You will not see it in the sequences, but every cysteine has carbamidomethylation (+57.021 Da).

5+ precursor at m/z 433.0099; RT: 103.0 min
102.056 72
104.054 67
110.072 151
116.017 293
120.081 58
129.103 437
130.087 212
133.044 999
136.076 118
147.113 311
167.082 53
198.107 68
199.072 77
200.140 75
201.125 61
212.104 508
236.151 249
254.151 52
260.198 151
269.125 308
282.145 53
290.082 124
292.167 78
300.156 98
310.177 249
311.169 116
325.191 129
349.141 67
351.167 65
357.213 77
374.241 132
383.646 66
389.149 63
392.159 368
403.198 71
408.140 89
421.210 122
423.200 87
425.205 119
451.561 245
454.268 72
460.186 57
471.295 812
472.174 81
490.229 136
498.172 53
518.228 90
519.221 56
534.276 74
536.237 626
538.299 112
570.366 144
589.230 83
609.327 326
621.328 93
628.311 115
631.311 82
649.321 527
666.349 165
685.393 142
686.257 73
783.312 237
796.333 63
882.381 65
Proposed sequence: KYEDICPSTHNMDVPNIK
P(correct): 0.99
Mods: only the fixed ones; Chemical formula: C92H145N25O31S2; Precursor mass error: +7.0 ppm; Observed mass: 2160.013 Da
Peak labels: 102.056 [Imm-E], 104.054 [Imm-M], 110.072 [Imm-H], 129.103 [y1-H2O], 130.087 [y1-NH3], 133.044 [Imm-C(cam)], 136.076 [Imm-Y], 147.113 [y1], 212.104 [int PN], 236.151 [y4²⁺], 260.198 [y2], 292.167 [b2], 325.191 [int PNI], 357.213 [y3-NH3], 374.241 [y3], 389.149 [int DIC], 403.198 [b3-H2O], 408.140 [int YED], 421.210 [b3], 423.200 [int PSTH], 451.561 [y12³⁺], 454.268 [y4-NH3], 460.186 [int NMDV], 471.295 [y4], 518.228 [b4-H2O], 534.276 [y9²⁺], 536.237 [b4], 570.366 [y5], 621.328 [a5], 628.311 [y11²⁺], 631.311 [b5-H2O], 649.321 [b5], 685.393 [y6], 796.333 [b13²⁺]

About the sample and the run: The sample analysed here came from Homo sapiens. The peptides come from proteins digested with trypsin. Fragmentation method: HCD.